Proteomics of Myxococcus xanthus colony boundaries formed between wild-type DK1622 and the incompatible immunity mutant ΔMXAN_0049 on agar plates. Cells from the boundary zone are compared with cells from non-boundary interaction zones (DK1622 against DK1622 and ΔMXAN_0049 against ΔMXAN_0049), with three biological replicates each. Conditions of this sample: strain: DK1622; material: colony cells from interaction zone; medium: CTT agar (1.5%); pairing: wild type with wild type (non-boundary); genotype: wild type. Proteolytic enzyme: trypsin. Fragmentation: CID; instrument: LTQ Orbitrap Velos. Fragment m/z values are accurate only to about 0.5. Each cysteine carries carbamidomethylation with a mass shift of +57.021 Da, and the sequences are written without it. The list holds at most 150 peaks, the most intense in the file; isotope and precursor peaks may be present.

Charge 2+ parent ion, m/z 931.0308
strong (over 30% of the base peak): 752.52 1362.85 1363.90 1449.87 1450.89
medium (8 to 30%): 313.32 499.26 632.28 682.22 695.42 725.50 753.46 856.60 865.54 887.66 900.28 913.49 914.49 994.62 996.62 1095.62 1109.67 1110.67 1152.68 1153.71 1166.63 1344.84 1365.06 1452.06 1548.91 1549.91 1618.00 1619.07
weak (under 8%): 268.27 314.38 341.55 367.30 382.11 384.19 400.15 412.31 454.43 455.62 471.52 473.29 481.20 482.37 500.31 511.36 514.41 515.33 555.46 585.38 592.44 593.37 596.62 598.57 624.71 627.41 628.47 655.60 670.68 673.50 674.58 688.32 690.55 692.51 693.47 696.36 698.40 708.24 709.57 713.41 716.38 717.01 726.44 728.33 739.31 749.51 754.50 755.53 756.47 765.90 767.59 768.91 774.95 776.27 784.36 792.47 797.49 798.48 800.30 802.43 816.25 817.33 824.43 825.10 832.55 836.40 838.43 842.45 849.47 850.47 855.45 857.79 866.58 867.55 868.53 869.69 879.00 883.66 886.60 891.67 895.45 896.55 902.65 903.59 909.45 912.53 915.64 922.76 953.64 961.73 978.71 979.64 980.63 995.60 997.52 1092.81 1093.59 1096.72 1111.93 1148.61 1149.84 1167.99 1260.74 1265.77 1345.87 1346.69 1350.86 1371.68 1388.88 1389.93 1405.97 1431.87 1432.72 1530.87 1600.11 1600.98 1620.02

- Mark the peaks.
  b3 = 313.32, b4 = 412.31, y4 = 454.43, y4 13C = 455.62, b5 = 499.26, b5 13C = 500.31, y5 = 511.36, y14^2+ = 682.22, b7-17 = 692.51, y7 = 695.42, y7 13C = 696.36, b7 = 709.57, y15^2+ = 725.50, b8-17 = 749.51, y8 = 752.52, y8 13C = 753.46, y9 = 865.54, y9 13C = 866.58, b9 = 867.55, b9 13C = 868.53, y10 = 994.62, y10 13C = 995.60, b10 = 996.62, b10 13C = 997.52, y11 = 1095.62, y11 13C = 1096.72, b11 = 1109.67, b11 13C = 1110.67, y12 = 1152.68, y12 13C = 1153.71, b12 = 1166.63, y13 = 1265.77, y14-18 = 1344.84, b14 = 1350.86, y14 = 1362.85, y14 13C = 1363.90, y15-18 = 1431.87, y15-18 13C = 1432.72, y15 = 1449.87, y15 13C = 1450.89, y16-18 = 1530.87, y16 = 1548.91, y16 13C = 1549.91, b17 = 1618.00, b17 13C = 1619.07

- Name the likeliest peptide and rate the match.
  VNVVSPLGTELGPSGPIPK
Posterior probability: 99%

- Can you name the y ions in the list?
  y4, y5, y7, y8, y9, y10, y11, y12, y13, y14, y15 and y16.

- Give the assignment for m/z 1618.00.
  That's b17 at m/z 1618.00, in other words the first 17 residues (VNVVSPLGTELGPSGPI), charge 1+.

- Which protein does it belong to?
  Lipoprotein releasing system, transmembrane protein, LolC/E family (MXAN_4730, Q1D381), residues 548 to 566.